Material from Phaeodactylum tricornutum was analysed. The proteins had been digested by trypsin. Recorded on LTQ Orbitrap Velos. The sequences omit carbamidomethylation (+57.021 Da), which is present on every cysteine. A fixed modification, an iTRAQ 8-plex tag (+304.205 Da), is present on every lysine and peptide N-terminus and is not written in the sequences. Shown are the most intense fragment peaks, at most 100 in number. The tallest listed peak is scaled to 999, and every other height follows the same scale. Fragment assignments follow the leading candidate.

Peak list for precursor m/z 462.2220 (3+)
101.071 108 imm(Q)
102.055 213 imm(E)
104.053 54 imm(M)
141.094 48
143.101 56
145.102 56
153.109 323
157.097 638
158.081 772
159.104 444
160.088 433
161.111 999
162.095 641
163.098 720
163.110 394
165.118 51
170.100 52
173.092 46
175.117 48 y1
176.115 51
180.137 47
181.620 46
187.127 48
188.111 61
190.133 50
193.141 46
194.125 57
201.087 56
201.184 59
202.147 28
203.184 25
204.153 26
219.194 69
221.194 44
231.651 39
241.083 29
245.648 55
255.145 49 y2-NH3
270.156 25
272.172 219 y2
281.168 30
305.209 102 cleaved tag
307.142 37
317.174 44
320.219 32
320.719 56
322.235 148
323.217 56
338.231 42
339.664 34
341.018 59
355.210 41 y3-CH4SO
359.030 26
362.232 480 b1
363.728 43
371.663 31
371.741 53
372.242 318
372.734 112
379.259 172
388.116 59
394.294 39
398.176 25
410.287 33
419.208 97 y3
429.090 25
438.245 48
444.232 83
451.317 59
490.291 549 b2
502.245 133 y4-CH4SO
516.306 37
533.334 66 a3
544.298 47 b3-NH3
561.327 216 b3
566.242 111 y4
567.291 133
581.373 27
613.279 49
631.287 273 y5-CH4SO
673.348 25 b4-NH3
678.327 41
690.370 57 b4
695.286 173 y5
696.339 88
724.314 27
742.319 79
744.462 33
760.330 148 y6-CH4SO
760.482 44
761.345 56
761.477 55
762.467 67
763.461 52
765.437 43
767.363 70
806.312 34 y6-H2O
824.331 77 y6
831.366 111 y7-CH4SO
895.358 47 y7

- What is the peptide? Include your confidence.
  GQAEEM[Oxidation]M[Oxidation]PR
Probability correct: 0.99

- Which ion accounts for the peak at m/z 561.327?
  m/z 561.327 is b3: the first 3 residues (GQA), charge 1+.

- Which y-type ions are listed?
  y1, y2, y3, y4, y5, y6 and y7.

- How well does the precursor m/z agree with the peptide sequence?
  Calc. m/z 462.2216, error +0.9 ppm.

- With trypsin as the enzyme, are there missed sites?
  There are none.